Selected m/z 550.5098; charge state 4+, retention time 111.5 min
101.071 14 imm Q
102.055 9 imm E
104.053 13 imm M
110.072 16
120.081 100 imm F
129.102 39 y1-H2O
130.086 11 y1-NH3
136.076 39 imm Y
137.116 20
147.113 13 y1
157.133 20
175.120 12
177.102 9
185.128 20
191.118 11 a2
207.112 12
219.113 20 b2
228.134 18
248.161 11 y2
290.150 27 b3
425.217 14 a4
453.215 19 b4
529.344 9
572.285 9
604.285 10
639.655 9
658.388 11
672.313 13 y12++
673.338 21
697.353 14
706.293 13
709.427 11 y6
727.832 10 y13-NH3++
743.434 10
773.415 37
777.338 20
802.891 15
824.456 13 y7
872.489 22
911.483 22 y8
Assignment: FAAYFQQGDMESN(+0.98)GKYITK (prob. 0.99)
Formula: C99H143N23O32S
Theoretical neutral mass: 2197.9990 Da
Bonds covered: 9 of 18
Residues the ladder does not order: F1-A2, F5-Q7, G8-E11, G14-I17

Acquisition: Sample origin: Homo sapiens. Recorded for this sample: material: prostate tissue, FFPE radical prostatectomy; extract: whole cell protein extract, FASP digest; method: super-SILAC spike-in, SAX fractionation, Q Exactive. Protease: trypsin. The method of fragmentation was HCD.